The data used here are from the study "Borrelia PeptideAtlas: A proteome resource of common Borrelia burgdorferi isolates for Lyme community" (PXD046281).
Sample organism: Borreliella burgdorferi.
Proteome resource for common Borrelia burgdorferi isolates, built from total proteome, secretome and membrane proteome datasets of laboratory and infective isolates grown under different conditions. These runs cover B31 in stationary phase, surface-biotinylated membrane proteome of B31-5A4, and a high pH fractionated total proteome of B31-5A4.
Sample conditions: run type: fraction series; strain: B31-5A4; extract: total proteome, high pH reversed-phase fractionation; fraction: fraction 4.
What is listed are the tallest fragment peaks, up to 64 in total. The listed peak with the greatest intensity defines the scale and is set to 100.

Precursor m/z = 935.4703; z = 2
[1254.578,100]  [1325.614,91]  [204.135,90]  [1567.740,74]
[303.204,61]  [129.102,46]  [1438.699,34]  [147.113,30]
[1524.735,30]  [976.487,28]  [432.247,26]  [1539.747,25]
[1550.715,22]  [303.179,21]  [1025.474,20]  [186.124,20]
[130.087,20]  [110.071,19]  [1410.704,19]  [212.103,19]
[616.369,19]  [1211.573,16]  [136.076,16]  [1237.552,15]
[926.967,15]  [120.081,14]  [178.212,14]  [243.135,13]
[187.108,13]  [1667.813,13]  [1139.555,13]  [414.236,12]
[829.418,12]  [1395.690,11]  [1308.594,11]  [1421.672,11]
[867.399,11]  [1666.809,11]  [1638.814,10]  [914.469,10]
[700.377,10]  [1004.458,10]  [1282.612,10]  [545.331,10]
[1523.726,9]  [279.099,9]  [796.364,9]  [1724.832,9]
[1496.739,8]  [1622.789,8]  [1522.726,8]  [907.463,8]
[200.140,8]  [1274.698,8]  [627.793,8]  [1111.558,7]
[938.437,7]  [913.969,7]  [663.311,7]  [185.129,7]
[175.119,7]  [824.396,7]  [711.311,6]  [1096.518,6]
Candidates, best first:
1. (ac)-SVSN(deam)LREFYDALEVGK	secure, 99%
Mods: acetylation on the N-terminus and deamidation on N4
Chemical formula: C83H128N20O29
Mass error: +5.6 ppm
Backbone bonds with an ion: 10 of 15
Annotation:
147.113  y1 +K
204.135  y2 +G
303.204  y3 +V
432.247  y4 +E
545.331  y5 +L
616.369  y6 +A
700.377  b6
829.418  b7 +E
976.487  b8 +F
1139.555  b9 +Y
1254.578  b10 +D
627.793  b10²⁺
1325.614  b11 +A
663.311  b11²⁺
1438.699  b12 +L
1567.740  b13 +E
1666.809  b14 +V
129.102  y1-H2O
130.087  y1-NH3
186.124  y2-H2O
187.108  y2-NH3
414.236  y4-H2O
1237.552  b10-NH3
1308.594  b11-NH3
1421.672  b12-NH3
1550.715  b13-NH3
1111.558  a9
1410.704  a12
1539.747  a13
1638.814  a14
926.967  parent-NH3²⁺
185.129  int. AL
243.135  int. LE
279.099  int. YD
120.081  imm F
136.076  imm Y
1667.813  b14 13C